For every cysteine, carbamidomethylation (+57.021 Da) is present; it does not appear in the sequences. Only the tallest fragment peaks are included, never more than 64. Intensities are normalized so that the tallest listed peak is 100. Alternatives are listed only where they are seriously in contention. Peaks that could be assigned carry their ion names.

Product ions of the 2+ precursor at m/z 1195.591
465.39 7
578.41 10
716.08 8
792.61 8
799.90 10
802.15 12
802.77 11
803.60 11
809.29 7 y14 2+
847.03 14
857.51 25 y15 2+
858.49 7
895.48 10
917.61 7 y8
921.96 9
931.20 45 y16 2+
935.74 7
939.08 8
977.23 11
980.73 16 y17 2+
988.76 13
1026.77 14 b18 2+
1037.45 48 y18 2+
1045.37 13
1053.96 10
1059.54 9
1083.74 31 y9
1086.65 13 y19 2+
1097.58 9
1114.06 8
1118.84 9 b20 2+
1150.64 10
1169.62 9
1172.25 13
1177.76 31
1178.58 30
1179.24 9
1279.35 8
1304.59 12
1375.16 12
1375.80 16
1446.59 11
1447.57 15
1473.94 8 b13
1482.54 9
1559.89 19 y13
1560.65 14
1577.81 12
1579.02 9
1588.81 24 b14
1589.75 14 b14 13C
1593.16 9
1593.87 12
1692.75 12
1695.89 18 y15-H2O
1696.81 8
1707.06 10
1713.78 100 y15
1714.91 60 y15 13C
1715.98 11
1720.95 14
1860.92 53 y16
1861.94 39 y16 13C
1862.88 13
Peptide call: FAVLVFPGSNCDR[Label:13C(6)15N(4)]DMFNAAIK[Label:13C(6)15N(2)]
How sure: confident, 99%
Alternatives: none close
Modifications: a heavy SILAC label on R13 and a heavy SILAC label on K21 | Formula: C94[13C]12H162N22[15N]6O30S2 | Calculated mass: 2389.1678 Da | Species: Staphylococcus aureus | Residues whose order the peaks leave open: F1-A2, S9-D12, M15-A18, A19-I20

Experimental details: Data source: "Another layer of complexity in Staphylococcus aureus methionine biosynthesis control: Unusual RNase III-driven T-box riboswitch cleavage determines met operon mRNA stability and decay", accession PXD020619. Origin (species): Staphylococcus aureus subsp. aureus str. Newman. Protein digestion was performed with trypsin. MS2 resolution: low (0.5 m/z tolerance).